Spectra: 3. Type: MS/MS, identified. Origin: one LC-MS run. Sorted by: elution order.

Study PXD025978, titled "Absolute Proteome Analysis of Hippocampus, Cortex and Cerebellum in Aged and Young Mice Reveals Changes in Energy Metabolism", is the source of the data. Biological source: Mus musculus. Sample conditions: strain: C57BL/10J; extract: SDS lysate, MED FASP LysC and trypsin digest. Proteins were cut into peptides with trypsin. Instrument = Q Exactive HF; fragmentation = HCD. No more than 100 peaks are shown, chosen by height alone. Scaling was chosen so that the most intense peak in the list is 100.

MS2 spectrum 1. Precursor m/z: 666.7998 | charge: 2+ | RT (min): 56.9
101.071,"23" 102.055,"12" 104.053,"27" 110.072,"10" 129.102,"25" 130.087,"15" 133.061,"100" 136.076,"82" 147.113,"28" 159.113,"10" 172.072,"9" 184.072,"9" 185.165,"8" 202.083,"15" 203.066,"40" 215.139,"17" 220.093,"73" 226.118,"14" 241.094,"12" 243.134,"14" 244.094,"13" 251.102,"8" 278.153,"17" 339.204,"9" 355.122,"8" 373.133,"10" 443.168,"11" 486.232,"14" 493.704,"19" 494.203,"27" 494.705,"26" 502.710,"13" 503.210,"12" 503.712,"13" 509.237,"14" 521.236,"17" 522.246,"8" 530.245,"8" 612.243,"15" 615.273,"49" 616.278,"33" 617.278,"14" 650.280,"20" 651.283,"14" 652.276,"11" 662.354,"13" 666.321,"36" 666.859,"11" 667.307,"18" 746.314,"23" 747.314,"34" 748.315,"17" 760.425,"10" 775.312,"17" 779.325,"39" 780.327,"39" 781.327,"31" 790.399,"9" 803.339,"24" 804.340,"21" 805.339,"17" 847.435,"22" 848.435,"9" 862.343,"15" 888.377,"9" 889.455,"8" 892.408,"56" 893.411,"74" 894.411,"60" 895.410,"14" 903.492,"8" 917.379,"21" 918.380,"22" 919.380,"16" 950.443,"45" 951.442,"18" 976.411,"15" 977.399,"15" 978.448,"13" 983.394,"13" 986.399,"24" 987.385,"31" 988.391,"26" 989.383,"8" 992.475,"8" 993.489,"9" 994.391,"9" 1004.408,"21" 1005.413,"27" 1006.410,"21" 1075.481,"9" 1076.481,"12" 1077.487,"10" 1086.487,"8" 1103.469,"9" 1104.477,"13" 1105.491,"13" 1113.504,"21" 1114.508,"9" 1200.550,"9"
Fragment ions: y1 = 133.06 | y2 = 220.09 | y9 = 994.39 | b3 = 339.20 | b6 = 662.35 | b8 = 847.44 | b9 = 950.44 | b10 = 1113.50 | b11 = 1200.55 | y2-H2O = 202.08 | y2-NH3 = 203.07 | internal-PPEGQ = 509.24 | internal-PPEGQC = 612.24 | immonium Q = 101.07 | immonium E = 102.06 | immonium Y = 136.08 | b8 isotope = 848.44 | b9 isotope = 951.44 | b10 isotope = 1114.51
Peptide: LPQPPEGQCYSN
Estimated probability: 99%
Error: +2.6 ppm; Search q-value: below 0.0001; Measured neutral mass: 1331.585 Da

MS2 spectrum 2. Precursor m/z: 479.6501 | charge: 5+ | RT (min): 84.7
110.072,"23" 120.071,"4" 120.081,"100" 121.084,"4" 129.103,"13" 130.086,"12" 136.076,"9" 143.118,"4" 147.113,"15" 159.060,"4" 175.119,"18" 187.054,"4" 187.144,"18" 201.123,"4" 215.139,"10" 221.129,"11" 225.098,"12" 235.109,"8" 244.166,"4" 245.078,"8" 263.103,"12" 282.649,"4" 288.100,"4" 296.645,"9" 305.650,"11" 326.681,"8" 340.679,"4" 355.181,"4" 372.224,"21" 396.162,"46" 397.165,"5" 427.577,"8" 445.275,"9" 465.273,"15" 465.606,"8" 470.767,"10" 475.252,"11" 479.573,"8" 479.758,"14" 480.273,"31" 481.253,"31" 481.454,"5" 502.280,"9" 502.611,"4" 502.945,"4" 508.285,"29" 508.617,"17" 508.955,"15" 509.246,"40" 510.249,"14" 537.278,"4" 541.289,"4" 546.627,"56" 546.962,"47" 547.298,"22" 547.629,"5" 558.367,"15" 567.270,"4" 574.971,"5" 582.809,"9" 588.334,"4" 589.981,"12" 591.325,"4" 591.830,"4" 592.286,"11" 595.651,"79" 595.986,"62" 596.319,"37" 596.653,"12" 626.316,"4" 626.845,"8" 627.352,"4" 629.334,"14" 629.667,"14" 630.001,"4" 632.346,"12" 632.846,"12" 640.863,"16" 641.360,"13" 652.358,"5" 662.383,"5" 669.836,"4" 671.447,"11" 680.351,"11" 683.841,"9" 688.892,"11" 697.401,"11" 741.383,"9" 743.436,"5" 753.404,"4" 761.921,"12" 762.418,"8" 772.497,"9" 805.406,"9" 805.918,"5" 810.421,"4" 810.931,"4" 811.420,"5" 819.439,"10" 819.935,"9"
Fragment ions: y1 = 175.12 | y9^2 = 591.33 | y10^2 = 640.86 | y10^3 = 427.58 | y11^2 = 697.40 | y11^3 = 465.27 | y12^2 = 761.92 | y12^3 = 508.29 | y13^2 = 819.44 | y13^3 = 546.63 | y14^3 = 595.65 | y15^3 = 629.33 | b2 = 225.10 | b4 = 396.16 | b5 = 509.25 | b6^2 = 305.65 | y9-NH3^2 = 582.81 | y10-NH3^2 = 632.35 | y11-NH3^2 = 688.89 | y12-NH3^2 = 753.40 | y13-NH3^2 = 810.93 | b6-H2O = 592.29 | b6-H2O^2 = 296.65 | a5 = 481.25 | internal-IT-CO = 187.14 | internal-IT = 215.14 | internal-FD-CO = 235.11 | internal-DE = 245.08 | internal-FD = 263.10 | immonium H = 110.07 | immonium F = 120.08 | immonium F isotope = 121.08 | b4 isotope = 397.17 | y11^3 isotope = 465.61 | y12^3 isotope = 508.62 | y12^3 2nd isotope = 508.96 | b5 isotope = 510.25 | y13^3 isotope = 546.96 | y13^3 2nd isotope = 547.30 | y13^3 3rd isotope = 547.63 | y9^2 isotope = 591.83 | y14^3 isotope = 595.99 | y14^3 2nd isotope = 596.32 | y14^3 3rd isotope = 596.65 | y15^3 isotope = 629.67 | y15^3 2nd isotope = 630.00 | y10-NH3^2 isotope = 632.85 | y10^2 isotope = 641.36 | y12^2 isotope = 762.42 | y13^2 isotope = 819.94
Peptide: HSGNITFDEIVNIARQMRHR
Estimated probability: 99%
Error: +0.3 ppm; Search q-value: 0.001; Organism: Mus musculus; Measured neutral mass: 2393.214 Da

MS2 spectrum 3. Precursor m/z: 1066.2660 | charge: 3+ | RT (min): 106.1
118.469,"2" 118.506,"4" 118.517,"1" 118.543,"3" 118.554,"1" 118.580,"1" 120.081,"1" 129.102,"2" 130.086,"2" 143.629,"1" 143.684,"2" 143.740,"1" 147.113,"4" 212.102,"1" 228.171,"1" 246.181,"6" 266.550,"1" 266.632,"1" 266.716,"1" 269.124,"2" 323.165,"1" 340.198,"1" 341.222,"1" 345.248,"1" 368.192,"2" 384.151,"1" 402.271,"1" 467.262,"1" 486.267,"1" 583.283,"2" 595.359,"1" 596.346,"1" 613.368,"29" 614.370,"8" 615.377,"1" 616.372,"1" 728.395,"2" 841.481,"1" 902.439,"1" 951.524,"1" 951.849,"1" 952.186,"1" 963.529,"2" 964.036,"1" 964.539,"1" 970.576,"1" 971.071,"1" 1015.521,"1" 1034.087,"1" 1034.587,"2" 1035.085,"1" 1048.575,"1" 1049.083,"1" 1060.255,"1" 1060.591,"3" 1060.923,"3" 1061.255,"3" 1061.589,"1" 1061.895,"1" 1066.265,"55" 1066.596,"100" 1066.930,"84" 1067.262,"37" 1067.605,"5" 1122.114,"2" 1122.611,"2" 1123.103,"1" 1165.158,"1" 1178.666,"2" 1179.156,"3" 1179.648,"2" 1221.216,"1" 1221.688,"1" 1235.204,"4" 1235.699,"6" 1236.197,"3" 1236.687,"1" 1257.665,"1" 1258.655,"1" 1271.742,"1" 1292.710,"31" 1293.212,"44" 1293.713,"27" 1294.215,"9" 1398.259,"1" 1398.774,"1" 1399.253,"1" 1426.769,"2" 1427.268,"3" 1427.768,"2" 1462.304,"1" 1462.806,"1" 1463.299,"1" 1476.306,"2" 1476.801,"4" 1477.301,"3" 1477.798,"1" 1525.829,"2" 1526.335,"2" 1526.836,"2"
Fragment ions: y1 = 147.11 | y2 = 246.18 | y3 = 345.25 | y4 = 402.27 | y6 = 613.37 | y7 = 728.40 | y8 = 841.48 | y12 = 1271.74 | y19^2 = 970.58 | b5 = 583.28 | b8 = 902.44 | b9 = 1015.52 | b11 = 1257.67 | b18^2 = 963.53 | b20^2 = 1048.58 | b21^2 = 1122.11 | b22^2 = 1178.67 | b23^2 = 1235.20 | b24^2 = 1292.71 | b26^2 = 1398.26 | b27^2 = 1426.77 | b28^2 = 1476.31 | b29^2 = 1525.83 | y1-H2O = 129.10 | y1-NH3 = 130.09 | y2-H2O = 228.17 | y6-NH3 = 596.35 | prec-H2O^3 = 1060.26 | prec-NH3^3 = 1060.59 | prec^3 = 1066.27 | internal-PN = 212.10 | internal-PNG = 269.12 | internal-PNGV = 368.19 | internal-DPNG = 384.15 | internal-PNGVV = 467.26 | immonium F = 120.08 | y6 isotope = 614.37 | y6 2nd isotope = 615.38 | b18^2 isotope = 964.04 | b18^2 2nd isotope = 964.54 | y19^2 isotope = 971.07 | b20^2 isotope = 1049.08 | prec-NH3^3 isotope = 1060.92 | prec-NH3^3 2nd isotope = 1061.26 | prec-NH3^3 3rd isotope = 1061.59 | prec^3 isotope = 1066.60 | prec^3 2nd isotope = 1066.93 | prec^3 3rd isotope = 1067.26 | b21^2 isotope = 1122.61 | b21^2 2nd isotope = 1123.10 | b23^2 isotope = 1235.70 | b23^2 2nd isotope = 1236.20 | b24^2 isotope = 1293.21 | b24^2 2nd isotope = 1293.71 | b24^2 3rd isotope = 1294.22 | b27^2 isotope = 1427.27 | b27^2 2nd isotope = 1427.77 | b28^2 isotope = 1476.80 | b28^2 2nd isotope = 1477.30 | b28^2 3rd isotope = 1477.80 | b29^2 isotope = 1526.34 | b29^2 2nd isotope = 1526.84
Peptide: [-17.0265]-QISRDYGVLLESAGIALRGLFIIDPNGVVK
Estimated probability: 99%
Error: +3.3 ppm; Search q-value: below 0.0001; Organism: Mus musculus; Measured neutral mass: 3195.776 Da